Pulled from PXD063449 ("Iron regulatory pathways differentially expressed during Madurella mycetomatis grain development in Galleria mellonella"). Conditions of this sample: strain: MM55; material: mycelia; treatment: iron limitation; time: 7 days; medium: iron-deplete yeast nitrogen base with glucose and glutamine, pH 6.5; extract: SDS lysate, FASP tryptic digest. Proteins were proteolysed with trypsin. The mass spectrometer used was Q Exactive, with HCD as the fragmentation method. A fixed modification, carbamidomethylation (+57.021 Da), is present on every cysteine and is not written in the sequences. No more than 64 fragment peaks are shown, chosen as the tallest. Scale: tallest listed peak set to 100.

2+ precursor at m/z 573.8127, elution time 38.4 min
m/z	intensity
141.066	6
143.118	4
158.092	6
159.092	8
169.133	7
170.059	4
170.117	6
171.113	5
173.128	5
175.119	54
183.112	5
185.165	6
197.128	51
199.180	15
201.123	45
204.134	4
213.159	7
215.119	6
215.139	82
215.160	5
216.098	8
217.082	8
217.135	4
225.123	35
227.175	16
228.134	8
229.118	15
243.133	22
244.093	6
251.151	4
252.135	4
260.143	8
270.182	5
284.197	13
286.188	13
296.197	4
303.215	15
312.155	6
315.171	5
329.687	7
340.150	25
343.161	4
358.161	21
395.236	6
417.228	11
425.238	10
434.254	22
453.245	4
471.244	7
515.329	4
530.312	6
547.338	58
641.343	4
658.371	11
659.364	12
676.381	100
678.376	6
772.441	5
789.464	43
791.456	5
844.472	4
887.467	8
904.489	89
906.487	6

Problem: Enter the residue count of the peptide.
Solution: Residue count: 9.

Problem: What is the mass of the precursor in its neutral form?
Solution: With 1.00728 as the proton mass, (m/z − 1.00728) × 2 = 1145.611 Da.

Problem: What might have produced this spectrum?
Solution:
  ELDIELMKR (prob. 0.99)

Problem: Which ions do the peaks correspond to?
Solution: [(158.092, "y(1)-NH3"), (175.119, "y(1)"), (201.123, "internal LD-CO"), (215.139, "a(2)"), (225.123, "b(2)-H2O"), (229.118, "internal LD"), (243.133, "b(2)"), (260.143, "internal MK"), (286.188, "y(2)-NH3"), (303.215, "y(2)"), (329.687, "y(5)-H2O++"), (340.150, "b(3)-H2O"), (358.161, "b(3)"), (395.236, "y(6)++"), (417.228, "y(3)-NH3"), (434.254, "y(3)"), (471.244, "b(4)"), (530.312, "y(4)-NH3"), (547.338, "y(4)"), (658.371, "y(5)-H2O"), (676.381, "y(5)"), (772.441, "y(6)-NH3"), (789.464, "y(6)"), (887.467, "y(7)-NH3"), (904.489, "y(7)")]

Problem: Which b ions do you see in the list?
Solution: b2, b3 and b4.

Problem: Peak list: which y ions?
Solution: y1, y2, y3, y4, y5, y6 and y7.

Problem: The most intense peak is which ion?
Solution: Ion: y(5). m/z: 676.381. Corresponds to the last 5 residues (ELMKR), charge 1+.